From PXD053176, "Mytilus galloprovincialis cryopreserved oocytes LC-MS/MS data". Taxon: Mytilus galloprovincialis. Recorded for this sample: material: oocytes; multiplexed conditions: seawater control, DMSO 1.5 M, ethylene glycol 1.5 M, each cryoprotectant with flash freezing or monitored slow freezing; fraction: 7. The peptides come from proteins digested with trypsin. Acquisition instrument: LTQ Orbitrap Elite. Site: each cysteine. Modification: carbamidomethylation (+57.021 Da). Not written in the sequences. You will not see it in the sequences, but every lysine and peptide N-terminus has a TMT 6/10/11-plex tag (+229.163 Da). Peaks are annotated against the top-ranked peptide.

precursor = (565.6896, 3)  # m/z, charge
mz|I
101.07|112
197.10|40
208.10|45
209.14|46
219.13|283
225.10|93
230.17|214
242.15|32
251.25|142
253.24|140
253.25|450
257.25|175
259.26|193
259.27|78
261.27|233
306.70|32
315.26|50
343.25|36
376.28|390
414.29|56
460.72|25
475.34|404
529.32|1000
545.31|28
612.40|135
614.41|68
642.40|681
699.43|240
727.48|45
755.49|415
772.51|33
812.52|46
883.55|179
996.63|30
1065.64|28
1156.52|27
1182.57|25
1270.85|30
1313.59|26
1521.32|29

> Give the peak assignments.
y1 (376.28), y2 (475.34), y3 (612.40), y3^2 (306.70), y4 (699.43), y5 (812.52), b1 (343.25), b2 (414.29), b3 (529.32), b4 (642.40), b5 (755.49), b6 (883.55), b7 (996.63), b8-H2O (1065.64), a1 (315.26), a4 (614.41), SH-CO internal (197.10), SH internal (225.10), LQ internal (242.15), imm(Q) (101.07), tag ion (230.17)

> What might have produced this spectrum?
LADILQISHVK (prob. 99%)

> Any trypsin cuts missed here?
None present.

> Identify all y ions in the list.
y1, y2, y3, y4 and y5.

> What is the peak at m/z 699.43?
The ion observed at m/z 699.43 is y4. It represents the last 4 residues (SHVK), charge 1+.

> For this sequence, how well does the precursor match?
The theoretical value, m/z 565.6905, yields a relative error of -1.6 ppm.